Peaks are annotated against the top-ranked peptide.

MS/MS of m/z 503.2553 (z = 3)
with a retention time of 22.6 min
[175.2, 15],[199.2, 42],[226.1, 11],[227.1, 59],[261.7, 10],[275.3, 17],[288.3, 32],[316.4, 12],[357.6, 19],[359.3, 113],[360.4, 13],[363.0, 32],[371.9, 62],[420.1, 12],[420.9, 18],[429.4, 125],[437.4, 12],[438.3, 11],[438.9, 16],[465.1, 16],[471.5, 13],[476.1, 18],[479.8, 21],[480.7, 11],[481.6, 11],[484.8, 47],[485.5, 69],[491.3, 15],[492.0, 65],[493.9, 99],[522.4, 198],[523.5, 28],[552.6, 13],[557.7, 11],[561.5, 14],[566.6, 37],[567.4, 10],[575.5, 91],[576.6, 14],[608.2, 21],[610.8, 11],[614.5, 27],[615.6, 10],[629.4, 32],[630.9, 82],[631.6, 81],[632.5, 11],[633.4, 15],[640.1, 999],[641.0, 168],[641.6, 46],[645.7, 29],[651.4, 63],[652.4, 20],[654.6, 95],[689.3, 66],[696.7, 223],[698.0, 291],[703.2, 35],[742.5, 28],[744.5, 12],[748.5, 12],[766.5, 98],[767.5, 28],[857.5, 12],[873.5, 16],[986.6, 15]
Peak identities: 288.3 (y2 +IR), 359.3 (y3 +A), 522.4 (y4 +Y), 651.4 (y5 +E), 766.5 (y6 +D), 654.6 (y10++), 698.0 (y11++ +S), 614.5 (b5), 742.5 (b6 +Q), 371.9 (b6++), 429.4 (b7++ +D), 493.9 (b8++ +E), 575.5 (b9++ +Y), 484.8 (b8-H2O++), 360.4 (y3 M+1), 523.5 (y4 M+1), 615.6 (b5 M+1), 652.4 (y5 M+1), 767.5 (y6 M+1)
Candidate sequences:
1) ISRQEQDEYAIR 0.99
Modifications: none
Chemical formula: C63H102N20O23
Error: +0.9 ppm
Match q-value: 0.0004
Neutral mass: 1506.744 Da
Order not fixed by the main ion series: R3-E5, I11-R12

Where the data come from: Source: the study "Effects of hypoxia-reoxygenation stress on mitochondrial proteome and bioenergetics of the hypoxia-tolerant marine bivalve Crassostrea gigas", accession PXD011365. Source organism: Magallana gigas. Sample details: material: gill mitochondria. Protease for the digest: trypsin. How were the ions fragmented? By CID. The fragment scans are low resolution (about ±0.5 m/z).